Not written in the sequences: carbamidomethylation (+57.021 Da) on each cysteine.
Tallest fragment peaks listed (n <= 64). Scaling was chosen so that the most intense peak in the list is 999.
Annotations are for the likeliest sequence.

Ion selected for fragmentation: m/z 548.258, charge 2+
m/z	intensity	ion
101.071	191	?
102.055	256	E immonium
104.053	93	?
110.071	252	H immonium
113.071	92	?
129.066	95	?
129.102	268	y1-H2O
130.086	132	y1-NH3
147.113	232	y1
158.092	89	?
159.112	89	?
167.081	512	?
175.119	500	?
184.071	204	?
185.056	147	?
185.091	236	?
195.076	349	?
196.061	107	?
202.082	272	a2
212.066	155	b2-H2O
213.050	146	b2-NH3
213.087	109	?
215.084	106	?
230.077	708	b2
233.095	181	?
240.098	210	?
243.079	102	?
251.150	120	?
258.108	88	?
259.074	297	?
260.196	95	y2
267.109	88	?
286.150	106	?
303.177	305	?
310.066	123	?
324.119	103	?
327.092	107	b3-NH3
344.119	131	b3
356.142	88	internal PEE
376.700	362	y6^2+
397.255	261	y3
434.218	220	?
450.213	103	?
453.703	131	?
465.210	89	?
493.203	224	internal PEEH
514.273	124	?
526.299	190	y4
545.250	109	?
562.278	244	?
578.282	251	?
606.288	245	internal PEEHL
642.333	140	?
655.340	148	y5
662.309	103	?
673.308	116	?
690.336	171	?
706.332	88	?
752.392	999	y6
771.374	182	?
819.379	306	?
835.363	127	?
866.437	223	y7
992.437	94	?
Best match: NDNPEEHLK [very strong]
Modifications: none
Chemical formula: C45H70N14O18
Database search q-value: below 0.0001
Source protein: Transport and Golgi organization protein 1 homolog (MIA3, Q5JRA6)

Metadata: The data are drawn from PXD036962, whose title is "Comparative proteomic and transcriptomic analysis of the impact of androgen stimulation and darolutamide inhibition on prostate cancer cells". Sample origin: Homo sapiens. Sample details: strain: VCaP; material: prostate cancer cell line. Protein digestion was performed with trypsin. Measured on Q Exactive Plus (HCD).